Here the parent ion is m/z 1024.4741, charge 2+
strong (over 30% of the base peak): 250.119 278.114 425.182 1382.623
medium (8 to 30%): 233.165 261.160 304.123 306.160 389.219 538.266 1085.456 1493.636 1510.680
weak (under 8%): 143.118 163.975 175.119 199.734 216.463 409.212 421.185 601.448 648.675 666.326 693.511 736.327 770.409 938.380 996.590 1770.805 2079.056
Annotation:
y1 175.119
y2 306.160
y3 421.185
y6 736.327
y8 938.380
y9 1085.456
y12 1382.623
y13 1510.680
b2 278.114
b3 425.182
b4 538.266
b5 666.326
a2 250.119
internal FI-CO 233.165
internal FI 261.160
internal FIQ 389.219
Best match: [Carbamidomethyl]-GYFIQPTVFSDVTDDMR
Estimated confidence: 0.75
Next best: nothing close
Precursor neutral mass: 2046.934 Da

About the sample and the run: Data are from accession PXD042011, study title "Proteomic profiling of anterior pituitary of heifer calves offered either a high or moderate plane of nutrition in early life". The sample originates from Bos taurus. The study asks how an enhanced plane of nutrition in early life affects the anterior pituitary proteome of heifer calves. Calves were fed a high or moderate plane of nutrition from 3 to 21 weeks of age. Anterior pituitary tissue was then harvested for label-free proteomics. Recorded for this sample: material: anterior pituitary; time: 21 weeks of age. The digestion used trypsin. Instrument and fragmentation method: Q Exactive HF, HCD.